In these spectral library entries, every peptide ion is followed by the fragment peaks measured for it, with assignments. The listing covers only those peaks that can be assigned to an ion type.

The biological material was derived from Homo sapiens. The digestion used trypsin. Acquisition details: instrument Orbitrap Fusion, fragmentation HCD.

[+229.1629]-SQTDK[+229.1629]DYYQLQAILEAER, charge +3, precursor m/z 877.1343
-----
136.076:140 imm Y
158.092:107 y1-NH3
175.118:756 y1
230.170:703 whole tag
317.202:196 b1
375.198:350 y3
445.261:116 b2
504.239:103 y4
567.312:999 b6++
617.325:244 y5
648.845:259 b7++
661.333:556 b4
794.406:635 b9++
801.450:243 y7
850.951:209 b10++
871.460:142 precursor-NH3+++
912.482:97 y8-NH3
914.979:262 b11++
915.475:325 b11++ 13C
929.504:336 y8
950.491:336 b12++
985.028:220 y14++
1007.031:111 b13++
1042.581:341 y9
1170.644:209 y10
1228.131:152 b17++
1333.711:201 y11
1496.772:404 y12
-----
Confidence: 99%

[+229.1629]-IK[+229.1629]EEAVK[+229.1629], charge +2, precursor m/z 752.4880
-----
230.169:999 whole tag
315.257:127 a1
343.254:147 b1
376.274:394 y1
475.341:132 y2
546.383:177 y3
581.365:96 y6++
675.423:232 y4
700.514:189 b2
743.481:86 precursor-H2O++
786.464:63 y5-H2O
804.460:153 y5
829.553:91 b3
930.605:78 a4
958.601:214 b4
1001.637:74 a5
1029.626:254 b5
1128.697:238 b6
1161.718:153 y6
-----
Confidence: 99%

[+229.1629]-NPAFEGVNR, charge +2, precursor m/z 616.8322
-----
120.081:105 imm F
158.092:77 y1-NH3
169.097:56 internal PA
175.119:448 y1
230.170:999 whole tag
272.136:167 y2-NH3
316.166:63 internal PAF
316.218:246 a1
344.213:558 b1
445.256:276 y4
484.307:51 a3
512.301:268 b3
601.295:46 internal PAFEGV
608.323:147 precursor-NH3++
659.376:112 b4
721.361:80 y6
788.417:125 b5
792.401:76 y7
845.431:236 b6
872.427:87 y8-NH3
889.453:550 y8
916.509:53 a7
944.504:65 b7
-----
Confidence: 99%